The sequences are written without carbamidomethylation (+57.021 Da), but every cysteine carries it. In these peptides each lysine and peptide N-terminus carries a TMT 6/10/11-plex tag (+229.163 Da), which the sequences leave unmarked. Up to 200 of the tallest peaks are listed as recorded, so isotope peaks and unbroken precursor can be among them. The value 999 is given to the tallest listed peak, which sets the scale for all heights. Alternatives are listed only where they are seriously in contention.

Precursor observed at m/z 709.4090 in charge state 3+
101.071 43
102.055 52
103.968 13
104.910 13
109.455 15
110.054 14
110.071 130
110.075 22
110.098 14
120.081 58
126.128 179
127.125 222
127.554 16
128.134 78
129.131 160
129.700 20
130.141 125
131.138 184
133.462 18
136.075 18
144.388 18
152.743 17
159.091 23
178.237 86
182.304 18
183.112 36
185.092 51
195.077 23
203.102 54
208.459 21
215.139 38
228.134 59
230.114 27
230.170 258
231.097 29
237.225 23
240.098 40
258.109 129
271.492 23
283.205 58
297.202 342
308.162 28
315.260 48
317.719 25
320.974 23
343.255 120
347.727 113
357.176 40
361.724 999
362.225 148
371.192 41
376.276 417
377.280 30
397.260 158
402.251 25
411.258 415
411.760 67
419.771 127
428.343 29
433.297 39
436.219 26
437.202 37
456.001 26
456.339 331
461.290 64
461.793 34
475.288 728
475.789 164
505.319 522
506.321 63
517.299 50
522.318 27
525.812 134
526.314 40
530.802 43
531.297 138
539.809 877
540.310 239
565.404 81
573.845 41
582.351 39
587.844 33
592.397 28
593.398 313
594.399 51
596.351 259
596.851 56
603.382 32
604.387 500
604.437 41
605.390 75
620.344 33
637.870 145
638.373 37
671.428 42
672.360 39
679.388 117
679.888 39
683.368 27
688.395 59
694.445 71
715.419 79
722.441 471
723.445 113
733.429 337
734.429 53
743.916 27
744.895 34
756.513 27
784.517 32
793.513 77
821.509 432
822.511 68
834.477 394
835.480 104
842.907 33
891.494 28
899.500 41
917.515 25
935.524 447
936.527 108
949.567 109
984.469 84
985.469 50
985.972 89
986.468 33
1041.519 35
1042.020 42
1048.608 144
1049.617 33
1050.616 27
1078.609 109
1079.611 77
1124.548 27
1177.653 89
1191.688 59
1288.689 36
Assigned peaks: 376.276 is y1 +K, 505.319 is y2 +E, 604.387 is y3 +V, 733.429 is y4 +E, 834.477 is y5 +T, 935.524 is y6 +T, 1048.608 is y7 +L, 1177.653 is y8 +E, 343.255 is b1 +L, 456.339 is b2 +L, 593.398 is b3 +H, 297.202 is b3(2+), 722.441 is b4 +E, 361.724 is b4(2+), 821.509 is b5 +V, 411.258 is b5(2+), 949.567 is b6 +Q, 475.288 is b6(2+), 1078.609 is b7 +E, 539.809 is b7(2+), 1191.688 is b8 +L, 596.351 is b8(2+), 715.419 is y4-H2O, 917.515 is y6-H2O, 1288.689 is y9-NH3, 402.251 is b5-H2O(2+), 530.802 is b7-H2O(2+), 531.297 is b7-NH3(2+), 587.844 is b8-NH3(2+), 637.870 is b9-H2O(2+), 688.395 is b10-H2O(2+), 315.260 is a1, 428.343 is a2, 565.404 is a3, 694.445 is a4, 793.513 is a5, 1050.616 is a7, 185.092 is TT-H2O internal, 203.102 is TT internal, 215.139 is LT internal, 228.134 is VQ internal, 230.114 is QE-CO internal, 231.097 is TE internal, 240.098 is QE-H2O internal, 258.109 is QE internal, 357.176 is EVQ internal, 371.192 is QEL internal, 101.071 is immonium Q, 102.055 is immonium E, 110.071 is immonium H, 230.170 is tag ion, 126.128 is reporter ion, 127.125 is reporter ion, 128.134 is reporter ion, 129.131 is reporter ion, 130.141 is reporter ion, 131.138 is reporter ion, 362.225 is b4(2+) 13C, 377.280 is y1 13C, 411.760 is b5(2+) 13C, 475.789 is b6(2+) 13C, 506.321 is y2 13C, 540.310 is b7(2+) 13C, 594.399 is b3 13C, 596.851 is b8(2+) 13C, 605.390 is y3 13C, 638.373 is b9-H2O(2+) 13C, 723.445 is b4 13C, 734.429 is y4 13C, 822.511 is b5 13C, 835.480 is y5 13C, 936.527 is y6 13C, 1049.617 is y7 13C, 1079.611 is b7 13C
Sequences that fit: {"LLHEVQELTTEVEK": 0.99}
Calculated monoisotopic mass: 2125.2036 Da; Mass error: +0.7 ppm; Residues whose order the peaks leave open: none

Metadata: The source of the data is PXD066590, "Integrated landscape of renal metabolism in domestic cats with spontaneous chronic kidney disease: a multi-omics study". The biological material was derived from Felis catus. The sample: material: kidney medulla. For digestion, trypsin was used. Source instrument: Orbitrap Fusion Lumos.